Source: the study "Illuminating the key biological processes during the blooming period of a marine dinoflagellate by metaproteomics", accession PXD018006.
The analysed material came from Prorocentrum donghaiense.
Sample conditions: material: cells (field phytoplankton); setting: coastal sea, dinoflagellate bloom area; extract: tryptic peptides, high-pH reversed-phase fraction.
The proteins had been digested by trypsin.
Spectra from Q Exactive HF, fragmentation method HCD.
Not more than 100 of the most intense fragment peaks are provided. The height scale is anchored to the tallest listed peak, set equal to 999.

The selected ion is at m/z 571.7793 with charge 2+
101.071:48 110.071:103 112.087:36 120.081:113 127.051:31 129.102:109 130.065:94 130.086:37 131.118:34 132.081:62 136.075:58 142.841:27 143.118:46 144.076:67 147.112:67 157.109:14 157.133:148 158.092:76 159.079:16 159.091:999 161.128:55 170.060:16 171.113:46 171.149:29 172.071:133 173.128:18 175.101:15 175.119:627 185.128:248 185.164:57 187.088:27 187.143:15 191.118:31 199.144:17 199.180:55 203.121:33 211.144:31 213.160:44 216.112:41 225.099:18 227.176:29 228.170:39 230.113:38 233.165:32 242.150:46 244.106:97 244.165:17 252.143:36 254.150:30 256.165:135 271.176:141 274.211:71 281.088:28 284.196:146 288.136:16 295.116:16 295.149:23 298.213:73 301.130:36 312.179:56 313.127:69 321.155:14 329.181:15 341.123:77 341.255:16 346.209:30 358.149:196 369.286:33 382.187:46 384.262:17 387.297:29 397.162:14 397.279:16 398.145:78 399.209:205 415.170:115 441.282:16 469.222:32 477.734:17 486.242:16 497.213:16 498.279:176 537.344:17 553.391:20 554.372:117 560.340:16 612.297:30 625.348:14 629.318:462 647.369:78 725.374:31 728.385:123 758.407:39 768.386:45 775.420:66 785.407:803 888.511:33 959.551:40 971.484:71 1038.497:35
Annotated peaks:
- 175.119: y1 +R
- 312.179: y2 +H
- 399.209: y3 +S
- 498.279: y4 +V
- 629.318: y5 +M
- 728.385: y6 +V
- 785.407: y7 +G
- 971.484: y8 +W
- 486.242: y8 2+
- 172.071: b2 +[+43.0058]-AG
- 358.149: b3 +W
- 415.170: b4 +G
- 157.109: y1-H2O
- 158.092: y1-NH3
- 295.149: y2-NH3
- 382.187: y3-NH3
- 612.297: y5-NH3
- 768.386: y7-NH3
- 477.734: y8-NH3 2+
- 397.162: b4-H2O
- 144.076: a2
- 216.112: int. GW-CO
- 225.099: int. SH
- 244.106: int. GW
- 288.136: int. GVM
- 301.130: int. GWG
- 110.071: imm. H
- 112.087: imm. R-NH3
- 159.091: imm. W
Best candidate: [+43.0058]-AGWGVMVSHR (confidence 80%); else another sequence or form (confidence 20%)
Measured neutral mass: 1141.544 Da